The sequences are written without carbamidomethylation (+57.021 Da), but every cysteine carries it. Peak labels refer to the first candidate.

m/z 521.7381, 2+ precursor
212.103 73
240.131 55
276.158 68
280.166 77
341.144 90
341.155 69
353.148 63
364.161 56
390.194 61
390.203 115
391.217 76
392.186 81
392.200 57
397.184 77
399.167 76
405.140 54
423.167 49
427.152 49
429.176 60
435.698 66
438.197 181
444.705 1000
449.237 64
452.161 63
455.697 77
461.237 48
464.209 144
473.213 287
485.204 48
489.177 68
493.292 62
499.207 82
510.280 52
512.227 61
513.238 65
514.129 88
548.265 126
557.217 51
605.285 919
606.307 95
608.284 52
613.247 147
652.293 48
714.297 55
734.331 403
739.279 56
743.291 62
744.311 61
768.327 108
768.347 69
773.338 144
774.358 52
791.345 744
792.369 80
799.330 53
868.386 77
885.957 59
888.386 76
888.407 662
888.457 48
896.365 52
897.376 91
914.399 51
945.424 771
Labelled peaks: 276.16 = y2 | 390.19 = y4 | 461.24 = y5 | 548.27 = y6 | 605.29 = y7 | 734.33 = y8 | 791.35 = y9 | 888.41 = y10 | 444.71 = y10(2+) | 945.42 = y11 | 473.21 = y11(2+) | 438.20 = b5 | 896.37 = b11 | 773.34 = y9-H2O | 435.70 = y10-H2O(2+) | 464.21 = y11-H2O(2+) | 513.24 = prec-NH3(2+) | 212.10 = int(GPG) | 341.14 = int(GPGE)
Peptide candidates:
#1 PGPGEGSAGGEK | 99%
Mods: none
Formula: C42H67N13O18
Intensity explained: 66%
Cleavages seen: 10 of 11
Protein match: Transcription intermediary factor 1-beta (TRIM28, Q13263)
Specificity: one end was not made by the enzyme
Order not shown by the fragments: none

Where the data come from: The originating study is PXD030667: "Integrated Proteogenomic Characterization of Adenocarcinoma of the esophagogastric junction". The specimen is from Homo sapiens. The proteins were cleaved with trypsin. The mass spectrometer was autoflex.